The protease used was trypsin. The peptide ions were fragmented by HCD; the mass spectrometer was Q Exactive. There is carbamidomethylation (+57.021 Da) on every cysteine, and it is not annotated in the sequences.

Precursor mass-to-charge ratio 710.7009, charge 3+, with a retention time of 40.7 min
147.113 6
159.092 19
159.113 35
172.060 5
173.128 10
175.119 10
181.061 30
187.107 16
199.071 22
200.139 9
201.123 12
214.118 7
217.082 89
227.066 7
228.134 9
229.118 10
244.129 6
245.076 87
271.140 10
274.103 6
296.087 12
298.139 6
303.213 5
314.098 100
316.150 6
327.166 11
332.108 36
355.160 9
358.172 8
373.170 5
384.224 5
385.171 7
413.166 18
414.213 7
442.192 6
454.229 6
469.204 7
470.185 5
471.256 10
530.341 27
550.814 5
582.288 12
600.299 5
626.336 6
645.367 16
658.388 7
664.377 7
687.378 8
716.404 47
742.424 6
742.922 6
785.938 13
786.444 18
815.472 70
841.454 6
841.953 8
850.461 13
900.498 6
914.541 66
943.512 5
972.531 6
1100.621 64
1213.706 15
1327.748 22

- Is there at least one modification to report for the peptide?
  No reportable modification.

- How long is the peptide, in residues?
  The peptide is 19 residues long.

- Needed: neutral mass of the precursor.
  The neutral mass is 2129.081 Da, from (m/z − 1.00728) × 3.

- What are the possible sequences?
  DESVESGVNLWVVADNIRK
ID confidence: almost certain, 99%

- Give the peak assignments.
  * 147.11 = y1
* 159.09 = imm. W
* 159.11 = SV-CO internal
* 187.11 = SV internal
* 200.14 = y3-NH3++
* 201.12 = VE-CO internal
* 214.12 = VN internal
* 217.08 = a2
* 227.07 = b2-H2O
* 228.13 = NL internal
* 229.12 = VE internal
* 244.13 = SGV internal
* 245.08 = b2
* 271.14 = GVN internal
* 274.10 = ESG internal
* 298.14 = ESV-H2O internal
* 303.21 = y2
* 314.10 = b3-H2O
* 316.15 = ESV internal
* 332.11 = b3
* 358.17 = SGVN internal
* 373.17 = VESG internal
* 384.22 = GVNL internal
* 413.17 = b4-H2O
* 414.21 = NLW internal
* 530.34 = y4
* 550.81 = y9++
* 645.37 = y5
* 664.38 = y11++
* 716.40 = y6
* 742.42 = y13++
* 742.92 = y13++ isotope
* 785.94 = y14++
* 786.44 = y14++ isotope
* 815.47 = y7
* 841.45 = y15-H2O++
* 841.95 = y15-NH3++
* 850.46 = y15++
* 914.54 = y8
* 943.51 = y17++
* 1100.62 = y9
* 1213.71 = y10
* 1327.75 = y11

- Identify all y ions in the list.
  y1, y2, y4, y5, y6, y7, y8, y9, y10, y11, y13, y14, y15 and y17.

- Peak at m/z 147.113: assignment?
  The identity of the m/z 147.113 peak is y1: the last residue (K), charge 1+.

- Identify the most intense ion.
  The ion b3-H2O gives the peak at m/z 314.098; it corresponds to the first 3 residues (DES), charge 1+ after loss of water.

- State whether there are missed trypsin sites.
  Cleavage was missed after R18, for a total of 1.